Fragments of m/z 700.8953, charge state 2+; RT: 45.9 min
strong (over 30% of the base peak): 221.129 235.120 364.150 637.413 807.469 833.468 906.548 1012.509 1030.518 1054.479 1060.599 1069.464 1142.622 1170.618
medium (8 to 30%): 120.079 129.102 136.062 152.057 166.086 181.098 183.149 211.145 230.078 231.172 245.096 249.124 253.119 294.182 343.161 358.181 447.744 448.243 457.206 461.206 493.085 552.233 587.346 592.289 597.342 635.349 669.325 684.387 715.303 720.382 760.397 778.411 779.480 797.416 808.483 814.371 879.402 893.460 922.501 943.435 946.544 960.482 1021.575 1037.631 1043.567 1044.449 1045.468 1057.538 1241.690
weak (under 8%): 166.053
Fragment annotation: 120.079 Imm-F; 221.129 a2; 231.172 y2; 249.124 b2; 364.150 b3; 461.206 b4; 597.342 int(PKKEN); 635.349 b11 2+; 684.387 y6; 960.482 b8; 1037.631 y9; 1057.538 b9; 1142.622 a10; 1170.618 b10
Ranking:
1) TFDPKKENPIVL 99%
Modifications: none
Chemical formula: C65H105N15O19
Theoretical neutral mass: 1399.7711 Da
Mass error: +3.5 ppm
Explained intensity: 30%
Cleavages seen: 8 of 11
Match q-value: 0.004
Precursor neutral mass: 1399.776 Da
Order not fixed by the main ion series: T1-F2, E7-N8

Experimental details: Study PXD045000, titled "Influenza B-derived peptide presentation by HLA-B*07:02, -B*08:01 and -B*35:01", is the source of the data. Organism(s): Homo sapiens. Experimental condition: strain: C1R.B*35:01; material: B-lymphoblastoid cells; genotype: transfected with HLA-B*35:01; treatment: uninfected; extract: HLA class I peptides immunopurified with W6/32 antibody; fraction: pool 1. Digestion: none; peptides measured without protease treatment. The peptides were measured on Q Exactive.